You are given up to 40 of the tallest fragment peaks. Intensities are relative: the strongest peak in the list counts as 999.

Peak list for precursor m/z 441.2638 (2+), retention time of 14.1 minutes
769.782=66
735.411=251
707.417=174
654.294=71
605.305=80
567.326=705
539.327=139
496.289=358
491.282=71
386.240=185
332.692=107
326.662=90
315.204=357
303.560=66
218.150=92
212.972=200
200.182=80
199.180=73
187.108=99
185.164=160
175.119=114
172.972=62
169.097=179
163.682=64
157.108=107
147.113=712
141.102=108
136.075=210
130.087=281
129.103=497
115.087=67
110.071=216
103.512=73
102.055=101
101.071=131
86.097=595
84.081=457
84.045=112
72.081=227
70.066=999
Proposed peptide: RLPEAPAK
How sure: 98%
Molecular formula: C39H68N12O11
Calculated monoisotopic mass: 880.5131 Da
Precursor mass error: -0.0 ppm
Bonds covered: 4 of 7
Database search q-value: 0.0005
From protein: Cadherin-related family member 5 (CDHR5, A7E2Z4)
Residues the ladder does not order: R1-E4
Labelled peaks:
immonium P 70.066
y1 147.113
b5 567.326
immonium L/I 86.097
y1-H2O 129.103
immonium K-NH3 84.081
b4 496.289
y3 315.204
y1-NH3 130.087
b7 735.411
y4 386.240
int AP 169.097
a7 707.417
a5 539.327
immonium E-H2O 84.045
int AP-CO 141.102
b6++ 332.692
immonium E 102.055
y2 218.150

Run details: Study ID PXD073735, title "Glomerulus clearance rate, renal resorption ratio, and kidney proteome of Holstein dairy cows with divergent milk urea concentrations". The sample is from Bos taurus. The study asks why Holstein dairy cows with high milk urea concentrations have lower renal clearance of urea, uric acid and creatinine. It compares renal clearance and the kidney cortex and medulla proteome of 9 high-milk-urea cows with 9 low-milk-urea cows kept on the same diet. Experimental condition: strain: German Holstein; material: kidney cortex and medulla; medium: total mixed ration, 15% crude protein. Enzymatic digestion was performed using trypsin. Instrument used: Q Exactive HF.